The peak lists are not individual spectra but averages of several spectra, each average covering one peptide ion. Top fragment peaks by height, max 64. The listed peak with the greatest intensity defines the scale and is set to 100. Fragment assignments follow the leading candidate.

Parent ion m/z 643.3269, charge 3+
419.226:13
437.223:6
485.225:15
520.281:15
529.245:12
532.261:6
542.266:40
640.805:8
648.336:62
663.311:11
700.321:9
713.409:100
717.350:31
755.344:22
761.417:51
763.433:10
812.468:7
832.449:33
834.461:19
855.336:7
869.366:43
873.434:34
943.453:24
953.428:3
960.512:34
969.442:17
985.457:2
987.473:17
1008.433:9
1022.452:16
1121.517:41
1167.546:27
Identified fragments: y5 (648.336); y6 (761.417); b7 (869.366); b4 (542.266); y8 (960.512); y7 (832.449); b10 (1167.546); b13(2+) (755.344); y4 (520.281); y3 (419.226); b11(2+) (640.805)
Plausible peptides: {"HQYLPDDVQAIQTPFR": 0.99}
Mods: none
Elemental formula: C87H130N24O26
Monoisotopic mass: 1926.9588 Da
Backbone bonds with an ion: 8 of 15

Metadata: The sample analysed here came from Zea mays. The fragments were produced by CID.